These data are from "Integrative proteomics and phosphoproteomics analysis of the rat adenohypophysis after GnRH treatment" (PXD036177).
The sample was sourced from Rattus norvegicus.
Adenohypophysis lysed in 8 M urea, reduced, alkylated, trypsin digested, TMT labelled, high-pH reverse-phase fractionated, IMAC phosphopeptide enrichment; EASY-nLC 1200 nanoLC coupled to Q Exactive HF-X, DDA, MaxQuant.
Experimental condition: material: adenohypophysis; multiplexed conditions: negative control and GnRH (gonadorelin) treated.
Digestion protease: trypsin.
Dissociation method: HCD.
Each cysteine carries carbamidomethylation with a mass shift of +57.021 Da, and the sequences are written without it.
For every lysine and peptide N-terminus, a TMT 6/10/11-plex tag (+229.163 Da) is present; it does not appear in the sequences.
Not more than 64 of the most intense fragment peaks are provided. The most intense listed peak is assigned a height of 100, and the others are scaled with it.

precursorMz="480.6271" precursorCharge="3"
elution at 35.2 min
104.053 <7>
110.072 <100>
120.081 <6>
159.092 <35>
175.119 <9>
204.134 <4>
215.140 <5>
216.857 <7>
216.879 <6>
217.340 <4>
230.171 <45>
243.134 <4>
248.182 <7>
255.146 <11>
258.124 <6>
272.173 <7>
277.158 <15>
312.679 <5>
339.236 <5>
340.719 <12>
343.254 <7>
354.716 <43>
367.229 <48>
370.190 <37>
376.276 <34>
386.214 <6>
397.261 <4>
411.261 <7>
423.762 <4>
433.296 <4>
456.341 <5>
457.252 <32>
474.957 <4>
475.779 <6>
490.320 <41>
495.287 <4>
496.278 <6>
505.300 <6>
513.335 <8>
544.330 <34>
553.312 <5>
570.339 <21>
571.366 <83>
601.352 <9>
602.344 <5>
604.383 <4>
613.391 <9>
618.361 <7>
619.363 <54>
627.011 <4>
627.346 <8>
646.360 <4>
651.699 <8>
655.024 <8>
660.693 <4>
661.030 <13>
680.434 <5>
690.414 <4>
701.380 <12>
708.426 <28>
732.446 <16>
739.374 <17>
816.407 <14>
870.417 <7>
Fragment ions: 376.276 y1; 490.320 y2; 619.363 y3; 732.446 y4; 343.254 b1; 456.341 b2; 571.366 b3; 708.426 b4; 354.716 b4^2; 411.261 b5^2; 475.779 b6^2; 601.352 y3-H2O; 690.414 b4-H2O; 680.434 a4; 215.140 LE-CO internal; 243.134 LE internal; 110.072 imm. H; 230.171 tag ion
Assignment: LLDHLENK
Certainty: 0.99
Could also be: -
Theoretical neutral mass: 1438.8550 Da
Precursor error: +3.1 ppm
Backbone bonds with an ion: 7 of 7
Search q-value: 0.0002
Apparently also in the isolation window: HWADMLANPR, charge 3, m/z 480.59; its peaks: 175.119 y1; 272.173 y2; 386.214 y3; 457.252 y4; 553.312 b2; 570.339 y5; 701.380 y6; 739.374 b4; 816.407 y7; 870.417 b5